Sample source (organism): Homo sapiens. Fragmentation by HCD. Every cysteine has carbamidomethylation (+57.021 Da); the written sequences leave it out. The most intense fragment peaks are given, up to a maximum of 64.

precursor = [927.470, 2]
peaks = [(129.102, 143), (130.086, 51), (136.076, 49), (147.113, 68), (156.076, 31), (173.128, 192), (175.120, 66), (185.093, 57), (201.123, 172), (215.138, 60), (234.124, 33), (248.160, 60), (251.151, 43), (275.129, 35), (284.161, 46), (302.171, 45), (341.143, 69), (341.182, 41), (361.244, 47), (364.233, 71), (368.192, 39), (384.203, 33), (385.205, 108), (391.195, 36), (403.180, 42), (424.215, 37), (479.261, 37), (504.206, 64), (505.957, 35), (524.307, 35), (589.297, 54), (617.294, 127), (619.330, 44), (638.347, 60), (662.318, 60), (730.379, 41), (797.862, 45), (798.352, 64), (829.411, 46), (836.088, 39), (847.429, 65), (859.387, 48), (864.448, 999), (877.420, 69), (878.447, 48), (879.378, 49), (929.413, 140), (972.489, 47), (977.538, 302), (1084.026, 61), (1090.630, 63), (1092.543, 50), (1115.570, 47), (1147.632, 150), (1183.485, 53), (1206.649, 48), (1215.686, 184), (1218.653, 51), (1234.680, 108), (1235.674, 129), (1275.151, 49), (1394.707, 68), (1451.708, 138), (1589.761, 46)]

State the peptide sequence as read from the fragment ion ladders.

With m/z 927.470 and charge 2+, the precursor has a neutral mass of 1852.925 Da.

y ladder as read from the C-terminus, with water plus a proton (19.018) as the base:
y1 147.113: +128.095 = K
y2 248.160: +101.047 = T
y3 361.244: +113.084 = L/I
y4 524.307: +163.063 = Y
y5 638.347: +114.040 = N
y7 864.448: +226.101 = a gap that could be E + P
y8 977.538: +113.090 = L/I
y9 1090.630: +113.092 = L/I
y10 1147.632: +57.002 = G
y11 1234.680: +87.048 = S
y12 1394.707: +160.027 = C(+57.02)
Remainder from the last y ion to MH+: 459.23 = residues left unassigned

b ions: N-terminus first, starting mass one proton (1.007):
b2 201.123: +200.116 = a gap that could be L/I + S, or T + V
b3 302.171: +101.048 = T
b? 877.420: +575.249 = residues left unassigned

Joining the ladders at b 302.171 and y 1394.707: 158.06 = a gap that could be A + S, or G + T

So far the sequence reads (200.116 Da)T(158.06 Da)CSGLL(226.101 Da)NYLTK, with masses in place of the unread parts. L is written for L/I.

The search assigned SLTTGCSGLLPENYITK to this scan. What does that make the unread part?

200.116 = SL (calculated 200.116)
158.06 = TG (calculated 158.069)
226.101 = PE (calculated 226.095)
Peptide mass: 1852.924 Da (calculated).

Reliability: confident
Peak labels:
  864.448 y7
  977.538 y8
  173.128 a2
  201.123 b2
  1147.632 y10
  129.102 y1-H2O
  1451.708 y13
  1235.674 y11 iso1
  617.294 int(PENYI)
  1234.680 y11
  385.205 b4-H2O
  877.420 b9
  341.143 int(PEN)
  147.113 y1
  1394.707 y12
  847.429 y7-NH3
  504.206 int(PENY)
  1090.630 y9
  248.160 y2
  638.347 y5
  215.138 int(LT)
  130.086 y1-NH3
  136.076 imm. Y
  859.387 b9-H2O
  972.489 b10-H2O
  361.244 y3
  284.161 b3-H2O
  1589.761 b15-NH3
  302.171 b3
  391.195 int(NYI)
  524.307 y4